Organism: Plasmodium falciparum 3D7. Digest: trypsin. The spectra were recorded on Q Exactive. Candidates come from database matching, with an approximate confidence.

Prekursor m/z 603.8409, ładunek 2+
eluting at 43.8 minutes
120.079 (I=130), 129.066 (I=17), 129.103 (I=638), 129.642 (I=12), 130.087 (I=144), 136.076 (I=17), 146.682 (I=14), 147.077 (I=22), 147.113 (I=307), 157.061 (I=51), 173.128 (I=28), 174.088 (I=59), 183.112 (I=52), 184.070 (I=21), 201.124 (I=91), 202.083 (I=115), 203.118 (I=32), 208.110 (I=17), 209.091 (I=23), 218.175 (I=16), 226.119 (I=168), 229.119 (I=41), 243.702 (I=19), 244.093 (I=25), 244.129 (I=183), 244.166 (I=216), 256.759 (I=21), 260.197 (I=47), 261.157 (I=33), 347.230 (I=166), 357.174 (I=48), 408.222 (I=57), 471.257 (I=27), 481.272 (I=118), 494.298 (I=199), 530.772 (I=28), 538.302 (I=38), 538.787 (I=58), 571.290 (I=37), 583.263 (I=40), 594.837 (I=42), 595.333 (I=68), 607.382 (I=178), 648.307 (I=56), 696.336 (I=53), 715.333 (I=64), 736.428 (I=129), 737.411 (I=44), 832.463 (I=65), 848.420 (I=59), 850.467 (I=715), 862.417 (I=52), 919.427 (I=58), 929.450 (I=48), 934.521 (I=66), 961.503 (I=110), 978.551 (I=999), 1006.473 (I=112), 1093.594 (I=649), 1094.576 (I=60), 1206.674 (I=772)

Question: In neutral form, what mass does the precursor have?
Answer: From (m/z − 1.00728) × 2 we get 1205.667 Da.

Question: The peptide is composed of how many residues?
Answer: Residues: 10.

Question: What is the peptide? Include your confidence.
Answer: IDKNEIFSIK
Confidence: 0.99

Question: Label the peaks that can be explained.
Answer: {"immonium F": 120.079, "y1-H2O+": 129.103, "y1-NH3+": 130.087, "y1+": 147.113, "a2+": 201.124, "b2+": 229.119, "NE internal": 244.093, "DK internal": 244.129, "y2+": 260.197, "y3+": 347.230, "b4+": 471.257, "y8-NH3++": 481.272, "y4+": 494.298, "y9-NH3++": 538.787, "parent-H2O++": 594.837, "parent-NH3++": 595.333, "y5+": 607.382, "y6+": 736.428, "y7-H2O+": 832.463, "y7+": 850.467, "y9+": 1093.594, "parent+": 1206.674}

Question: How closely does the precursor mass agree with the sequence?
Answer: The calculated value is m/z 603.8401, and the resulting error is +1.4 ppm.